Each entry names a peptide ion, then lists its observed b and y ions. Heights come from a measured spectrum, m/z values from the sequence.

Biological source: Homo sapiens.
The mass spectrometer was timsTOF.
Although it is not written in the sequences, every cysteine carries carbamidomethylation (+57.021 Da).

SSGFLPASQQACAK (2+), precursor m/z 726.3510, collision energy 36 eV
232.093 25 b(3)+
378.181 32 y(3)+
379.161 30 b(4)+
449.218 22 y(4)+
492.245 34 b(5)+
577.276 15 y(5)+
589.298 18 b(6)+
660.335 30 b(7)+
705.335 20 y(6)+
747.367 6 b(8)+
792.367 38 y(7)+
863.404 18 y(8)+
875.426 11 b(9)+
960.457 100 y(9)+
1073.541 23 y(10)+
1074.521 8 b(11)+
1220.609 7 y(11)+

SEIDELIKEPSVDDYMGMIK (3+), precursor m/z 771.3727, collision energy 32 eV
217.082 31 b(2)+
260.197 13 y(2)+
330.166 12 b(3)+
391.237 16 y(3)+
445.193 19 b(4)+
448.259 12 y(4)+
486.712 17 y(8)++
529.274 65 b(9)++
536.246 17 y(9)++
574.235 65 b(5)+
577.801 26 b(10)++
579.299 48 y(5)+
621.317 25 b(11)++
628.289 100 y(11)++
670.851 47 b(12)++
687.320 73 b(6)+
692.810 9 y(12)++
728.364 20 b(13)++
742.363 42 y(6)+
756.857 67 y(13)++
785.878 39 b(14)++
800.404 51 b(7)+
813.399 20 y(14)++
857.390 26 y(7)+
867.409 15 b(15)++
869.941 38 y(15)++
928.499 15 b(8)+
932.930 22 b(16)++
934.463 31 y(16)++
961.440 22 b(17)++
972.417 72 y(8)+
991.976 24 y(17)++
1026.961 19 b(18)++
1048.518 77 y(18)++
1057.541 58 b(9)+
1071.485 11 y(9)+
1113.039 9 y(19)++
1154.594 7 b(10)+
1158.517 11 y(10)+
1241.626 13 b(11)+
1255.570 16 y(11)+
1340.694 21 b(12)+

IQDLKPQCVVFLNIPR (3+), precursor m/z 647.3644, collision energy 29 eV
242.150 86 b(2)+
272.172 31 y(2)+
357.177 31 b(3)+
385.256 84 y(3)+
492.253 44 b(8)++
499.299 65 y(4)+
541.787 100 b(9)++
591.321 95 b(10)++
598.356 54 b(5)+
612.383 55 y(5)+
671.869 59 y(11)++
721.397 71 b(12)++
735.916 19 y(12)++
759.451 79 y(6)+
778.419 48 b(13)++
792.458 44 y(13)++
823.467 26 b(7)+
849.972 82 y(14)++
858.520 46 y(7)+
914.001 81 y(15)++
957.588 59 y(8)+
1082.566 63 b(9)+
1181.635 61 b(10)+
1342.730 22 y(11)+

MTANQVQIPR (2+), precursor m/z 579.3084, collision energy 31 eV
233.095 38 b(2)+
272.172 52 y(2)+
385.256 52 y(3)+
513.314 27 y(4)+
546.234 25 b(5)+
612.383 36 y(5)+
645.302 18 b(6)+
740.441 23 y(6)+
773.361 27 b(7)+
854.484 72 y(7)+
886.445 100 b(8)+
925.521 32 y(8)+
983.498 34 b(9)+
1026.569 36 y(9)+

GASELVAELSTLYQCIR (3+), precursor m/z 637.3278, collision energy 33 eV
426.723 100 y(6)++
448.234 40 y(3)+
557.293 27 b(6)+
576.292 64 y(4)+
739.356 89 y(5)+
757.373 50 b(8)+
852.440 47 y(6)+
870.457 24 b(9)+

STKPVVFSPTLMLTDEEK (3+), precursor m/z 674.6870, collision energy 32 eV
276.155 72 y(2)+
317.182 19 b(3)+
367.682 42 y(6)++
380.224 44 b(7)++
405.198 38 y(3)+
423.740 27 b(8)++
472.266 42 b(9)++
489.744 28 y(8)++
513.303 16 b(5)+
520.225 53 y(4)+
522.790 36 b(10)++
540.268 73 y(9)++
579.332 58 b(11)++
588.794 74 y(10)++
612.372 28 b(6)+
621.273 100 y(5)+
632.310 44 y(11)++
705.845 36 y(12)++
734.357 91 y(6)+
755.379 41 y(13)++
759.440 19 b(7)+
846.472 33 b(8)+
865.397 87 y(7)+
943.525 20 b(9)+
978.481 11 y(8)+
1044.572 42 b(10)+
1079.529 28 y(9)+
1157.656 29 b(11)+
1176.582 29 y(10)+
1263.614 14 y(11)+
1288.697 17 b(12)+